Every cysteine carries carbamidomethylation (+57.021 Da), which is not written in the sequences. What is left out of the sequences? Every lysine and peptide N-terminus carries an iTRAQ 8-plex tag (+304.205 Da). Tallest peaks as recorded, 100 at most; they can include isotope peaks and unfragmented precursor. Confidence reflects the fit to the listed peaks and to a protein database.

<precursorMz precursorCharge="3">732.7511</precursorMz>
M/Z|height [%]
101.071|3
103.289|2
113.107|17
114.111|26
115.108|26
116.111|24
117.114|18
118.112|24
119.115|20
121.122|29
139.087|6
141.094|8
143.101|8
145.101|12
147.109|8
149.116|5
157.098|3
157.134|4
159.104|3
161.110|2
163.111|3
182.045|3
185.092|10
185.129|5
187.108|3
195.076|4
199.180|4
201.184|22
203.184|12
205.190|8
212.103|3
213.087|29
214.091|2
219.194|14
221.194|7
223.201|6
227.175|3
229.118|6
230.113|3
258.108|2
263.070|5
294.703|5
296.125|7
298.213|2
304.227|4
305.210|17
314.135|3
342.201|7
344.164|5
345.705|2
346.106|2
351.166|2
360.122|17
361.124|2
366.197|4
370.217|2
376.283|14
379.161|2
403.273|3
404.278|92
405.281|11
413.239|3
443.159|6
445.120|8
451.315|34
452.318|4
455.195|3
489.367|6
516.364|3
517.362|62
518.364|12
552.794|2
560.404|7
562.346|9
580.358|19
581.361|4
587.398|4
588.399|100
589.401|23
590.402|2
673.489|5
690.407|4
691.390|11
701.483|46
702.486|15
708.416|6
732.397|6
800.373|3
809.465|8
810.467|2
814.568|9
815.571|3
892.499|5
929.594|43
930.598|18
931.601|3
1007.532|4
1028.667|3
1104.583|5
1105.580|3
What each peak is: 588.399 = b3 | 404.278 = b1 | 517.362 = b2 | 701.483 = b4 | 929.594 = b6 | 451.315 = y1 | 213.087 = internal PD | 121.122 = reporter | 115.108 = reporter | 114.111 = reporter | 118.112 = reporter | 116.111 = reporter | 589.401 = b3 M+1 | 119.115 = reporter | 580.358 = y2 | 117.114 = reporter | 930.598 = b6 M+1 | 360.122 = internal PDM(ox) | 305.210 = cleaved tag | 113.107 = reporter | 702.486 = b4 M+1 | 376.283 = a1 | 518.364 = b2 M+1 | 691.390 = y3-NH3 | 405.281 = b1 M+1 | 185.092 = internal PD-CO | 814.568 = b5 | 562.346 = y2-H2O | 809.465 = y4 | 560.404 = a3 | 342.201 = internal LLD | 489.367 = a2 | 708.416 = y3 | 229.118 = internal LD | 1104.583 = y7-CH4SO | 263.070 = internal DM(ox) | 673.489 = a4 | 185.129 = internal LA | 892.499 = y5-CH4SO | 452.318 = y1 M+1 | 690.407 = y3-H2O | 1007.532 = y6-CH4SO | 581.361 = y2 M+1 | 199.180 = internal LL-CO | 157.134 = internal LA-CO | 413.239 = internal ALLD | 931.601 = b6 M+2 | 227.175 = internal LL | 212.103 = internal TQ-H2O | 1105.580 = y7-CH4SO M+1 | 230.113 = internal TQ | 1028.667 = b7 | 815.571 = b5 M+1 | 101.071 = imm(Q) | 345.705 = y3-H2O^2 | 590.402 = b3 M+2 | 258.108 = internal QE | 298.213 = internal LAL | 214.091 = internal PD M+1 | 810.467 = y4 M+1 | 361.124 = internal PDM(ox) M+1
Putative peptide: VLALLDVPDM(ox)TQEK (99%)
PTMs: oxidation on M10
Formula: C83[13C]14H166N22[15N]2O30S
Theoretical neutral mass: 2195.2333 Da
Error: -0.8 ppm
Matched intensity: 81%
Backbone bonds with an ion: 11 of 13
Protein match: Golgi-resident adenosine 3',5'-bisphosphate 3'-phosphatase (Bpnt2, D4AD37)
Protein positions: 271-284
Residues the ladder does not order: P8-M10

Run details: Sampled organism(s): Rattus rattus. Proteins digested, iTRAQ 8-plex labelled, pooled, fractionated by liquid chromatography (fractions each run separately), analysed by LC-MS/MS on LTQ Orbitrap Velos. Recorded for this sample: material: INS-1E insulinoma cells; strain: INS-1E. Proteolysis: trypsin. MS2 spectra: HCD, acquired on LTQ Orbitrap Velos.